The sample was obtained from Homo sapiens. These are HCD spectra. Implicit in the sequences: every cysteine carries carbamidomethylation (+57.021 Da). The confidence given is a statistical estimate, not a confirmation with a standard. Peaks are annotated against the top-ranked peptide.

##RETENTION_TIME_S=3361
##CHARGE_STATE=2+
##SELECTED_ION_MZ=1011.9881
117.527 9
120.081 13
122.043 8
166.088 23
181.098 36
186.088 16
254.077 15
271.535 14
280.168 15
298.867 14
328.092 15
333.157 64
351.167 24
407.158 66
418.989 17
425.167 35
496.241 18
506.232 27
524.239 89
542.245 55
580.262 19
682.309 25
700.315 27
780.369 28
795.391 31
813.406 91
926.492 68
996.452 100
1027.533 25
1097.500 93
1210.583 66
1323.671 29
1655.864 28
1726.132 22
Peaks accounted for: 166.088: y1+ +F; 351.167: y3+ +QG; 780.369: y6+ +KDW; 996.452: y8+ +SE; 1097.500: y9+ +T; 1210.583: y10+ +L; 1323.671: y11+ +L; 542.245: b5+; 700.315: b7+ +SA; 813.406: b8+ +L; 926.492: b9+ +L; 1027.533: b10+ +T; 333.157: y3-H2O+; 425.167: b4-H2O+; 524.239: b5-H2O+; 682.309: b7-H2O+; 795.391: b8-H2O+; 186.088: int. QG; 120.081: F immonium
Candidate sequences:
* EDPTVSALLTSEKDWQGF (0.90)
Modified residues: none
Elemental formula: C90H135N21O32
Explained intensity: 74%
Observed mass: 2021.962 Da
Residues the ladder does not order: E1-V5, S6-A7, S11-E12, K13-W15, Q16-G17